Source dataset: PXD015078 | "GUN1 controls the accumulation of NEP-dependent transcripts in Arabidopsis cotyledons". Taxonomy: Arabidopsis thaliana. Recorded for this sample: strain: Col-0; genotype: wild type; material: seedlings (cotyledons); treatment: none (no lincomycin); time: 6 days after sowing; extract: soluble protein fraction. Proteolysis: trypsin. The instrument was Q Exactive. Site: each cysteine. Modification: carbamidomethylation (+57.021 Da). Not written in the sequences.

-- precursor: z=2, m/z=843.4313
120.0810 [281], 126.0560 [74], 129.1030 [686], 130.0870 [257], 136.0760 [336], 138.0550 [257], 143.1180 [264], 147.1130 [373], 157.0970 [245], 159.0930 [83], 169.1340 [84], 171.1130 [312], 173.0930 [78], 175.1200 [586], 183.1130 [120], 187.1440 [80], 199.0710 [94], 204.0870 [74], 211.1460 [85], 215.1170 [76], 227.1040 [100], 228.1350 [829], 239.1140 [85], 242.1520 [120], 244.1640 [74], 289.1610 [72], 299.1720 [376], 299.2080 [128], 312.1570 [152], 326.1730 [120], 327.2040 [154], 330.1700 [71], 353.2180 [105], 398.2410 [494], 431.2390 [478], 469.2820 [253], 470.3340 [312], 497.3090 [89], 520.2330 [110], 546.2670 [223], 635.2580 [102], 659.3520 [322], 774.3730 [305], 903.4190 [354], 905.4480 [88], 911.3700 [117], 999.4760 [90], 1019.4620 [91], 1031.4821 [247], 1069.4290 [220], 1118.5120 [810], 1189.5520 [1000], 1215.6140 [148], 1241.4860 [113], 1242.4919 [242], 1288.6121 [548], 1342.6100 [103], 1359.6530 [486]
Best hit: GVAVAVASQEDIDAANR [99%]
Modified residues: none
Calculated monoisotopic mass: 1684.8380 Da
Explained intensity: 62%
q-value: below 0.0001
Neutral mass: 1684.848 Da
Residues whose order the peaks leave open: G1-V2
Fragment annotation:
- y(1), 175.1200
- y(2), 289.1610
- y(4), 431.2390
- y(5), 546.2670
- y(6), 659.3520
- y(7), 774.3730
- y(8), 903.4190
- y(9), 1031.4821
- y(10), 1118.5120
- y(11), 1189.5520
- y(12), 1288.6121
- y(13), 1359.6530
- b(2), 157.0970
- b(3), 228.1350
- b(4), 327.2040
- b(5), 398.2410
- b(6), 497.3090
- y(13)-NH3, 1342.6100
- a(2), 129.1030
- a(4), 299.2080
- internal VA-CO, 143.1180
- internal VA, 171.1130
- internal AVA, 242.1520